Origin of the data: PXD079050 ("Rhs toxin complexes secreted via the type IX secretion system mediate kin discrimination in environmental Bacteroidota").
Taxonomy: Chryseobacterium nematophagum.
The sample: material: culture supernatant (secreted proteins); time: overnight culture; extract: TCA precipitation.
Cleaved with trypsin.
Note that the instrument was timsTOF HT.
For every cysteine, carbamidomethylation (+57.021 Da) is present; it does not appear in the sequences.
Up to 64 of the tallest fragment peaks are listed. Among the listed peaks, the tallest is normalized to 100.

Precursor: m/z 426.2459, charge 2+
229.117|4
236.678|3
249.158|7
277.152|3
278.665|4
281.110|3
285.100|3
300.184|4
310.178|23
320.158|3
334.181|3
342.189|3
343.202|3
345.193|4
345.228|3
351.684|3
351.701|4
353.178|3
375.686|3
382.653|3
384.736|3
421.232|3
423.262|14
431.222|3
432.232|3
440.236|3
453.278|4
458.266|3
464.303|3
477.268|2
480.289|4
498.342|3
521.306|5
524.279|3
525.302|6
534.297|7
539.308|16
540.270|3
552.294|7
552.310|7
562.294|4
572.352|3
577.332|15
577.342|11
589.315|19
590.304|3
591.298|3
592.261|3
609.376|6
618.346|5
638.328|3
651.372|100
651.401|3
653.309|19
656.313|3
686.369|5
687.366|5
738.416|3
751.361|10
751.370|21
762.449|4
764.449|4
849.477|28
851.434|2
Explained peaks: 310.178 [y2]; 423.262 [y3]; 552.310 [y4]; 651.372 [y5]; 764.449 [y6]; 534.297 [y4-H2O]; 687.366 [b6-H2O]
Putative peptide: SIVEIYK
Estimated confidence: almost certain, 99%
Other contenders: n/a
Chemical formula: C40H66N8O12
Monoisotopic mass: 850.4800 Da
Error: -3.3 ppm
Intensity explained: 34%
Protein match: DUF2147 domain-containing protein (D1631_06540, A0A3M7L9J9)
Protein positions: 37-43
Species: Chryseobacterium nematophagum
Measured neutral mass: 850.477 Da